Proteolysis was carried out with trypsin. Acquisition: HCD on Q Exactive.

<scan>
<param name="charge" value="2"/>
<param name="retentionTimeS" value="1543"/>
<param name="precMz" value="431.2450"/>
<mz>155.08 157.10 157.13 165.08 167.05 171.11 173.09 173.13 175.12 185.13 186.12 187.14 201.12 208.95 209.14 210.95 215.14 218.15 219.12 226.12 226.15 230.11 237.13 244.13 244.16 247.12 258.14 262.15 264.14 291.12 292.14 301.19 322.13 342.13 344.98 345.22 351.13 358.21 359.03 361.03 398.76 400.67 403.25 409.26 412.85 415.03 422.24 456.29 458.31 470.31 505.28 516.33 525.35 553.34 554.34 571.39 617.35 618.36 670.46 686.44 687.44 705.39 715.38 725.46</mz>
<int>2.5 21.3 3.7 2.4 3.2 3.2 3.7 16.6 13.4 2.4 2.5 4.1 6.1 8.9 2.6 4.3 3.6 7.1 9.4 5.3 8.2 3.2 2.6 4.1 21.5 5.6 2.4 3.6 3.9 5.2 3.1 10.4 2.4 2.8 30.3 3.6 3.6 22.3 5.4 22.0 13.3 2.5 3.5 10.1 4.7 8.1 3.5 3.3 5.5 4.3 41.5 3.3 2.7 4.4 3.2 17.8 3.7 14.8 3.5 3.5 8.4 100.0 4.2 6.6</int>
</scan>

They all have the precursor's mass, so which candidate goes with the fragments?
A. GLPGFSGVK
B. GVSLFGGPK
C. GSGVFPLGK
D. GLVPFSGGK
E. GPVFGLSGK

(B)
Compare the matched b and y ions: 2 for A, 9 for B, 1 for C, 2 for D and 2 for E.

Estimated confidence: 99%
Interpreted peaks:
- 244.16: y2
- 301.19: y3
- 358.21: y4
- 505.28: y5
- 618.36: y6
- 705.39: y7
- 157.10: b2
- 244.13: b3
- 715.38: b8
- 226.15: y2-H2O
- 226.12: b3-H2O
- 422.24: p-H2O++
- 155.08: int(GP)
- 173.13: int(SL-CO)
- 201.12: int(SL)